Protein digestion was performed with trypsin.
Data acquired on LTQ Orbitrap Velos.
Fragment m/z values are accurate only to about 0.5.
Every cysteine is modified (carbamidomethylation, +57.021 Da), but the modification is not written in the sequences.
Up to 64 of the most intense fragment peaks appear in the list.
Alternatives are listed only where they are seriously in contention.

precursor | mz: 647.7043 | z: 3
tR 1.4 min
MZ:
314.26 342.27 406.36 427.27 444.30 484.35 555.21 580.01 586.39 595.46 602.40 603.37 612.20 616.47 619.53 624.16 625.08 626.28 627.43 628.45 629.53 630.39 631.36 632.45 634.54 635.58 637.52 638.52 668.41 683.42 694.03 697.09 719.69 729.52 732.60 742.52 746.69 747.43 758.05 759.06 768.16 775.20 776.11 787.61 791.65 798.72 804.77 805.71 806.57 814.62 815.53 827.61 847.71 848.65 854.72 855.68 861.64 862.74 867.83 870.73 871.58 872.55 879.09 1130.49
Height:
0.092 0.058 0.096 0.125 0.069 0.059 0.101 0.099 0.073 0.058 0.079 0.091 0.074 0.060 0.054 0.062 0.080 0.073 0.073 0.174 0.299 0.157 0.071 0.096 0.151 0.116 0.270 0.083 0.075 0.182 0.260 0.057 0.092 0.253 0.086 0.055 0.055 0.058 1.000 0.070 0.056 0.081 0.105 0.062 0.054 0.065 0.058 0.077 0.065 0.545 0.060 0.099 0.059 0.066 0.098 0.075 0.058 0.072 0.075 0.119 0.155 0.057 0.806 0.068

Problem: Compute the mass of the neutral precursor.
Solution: 1940.091 Da, the result of (m/z minus 1.00728) times 3.

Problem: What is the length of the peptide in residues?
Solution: Residue count: 18.

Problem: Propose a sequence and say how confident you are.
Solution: ALELGAIDFVTKPQLGIR
Probability: 99%

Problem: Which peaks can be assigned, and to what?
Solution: 314.26 (b3+), 342.27 (y6++), 406.36 (y7++), 427.27 (b4+), 484.35 (b5+), 555.21 (b6+), 580.01 (y10++), 586.39 (y5+), 628.45 (y11-H2O++), 637.52 (y11++), 668.41 (b7+), 683.42 (y6+), 694.03 (y12++), 729.52 (y13++), 742.52 (b14++), 758.05 (y14++), 814.62 (y15++), 827.61 (b16++), 879.09 (y16++), 1130.49 (b11+)

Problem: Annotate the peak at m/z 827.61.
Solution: What appears at m/z 827.61 is b16++, namely the first 16 residues (ALELGAIDFVTKPQLG), charge 2+.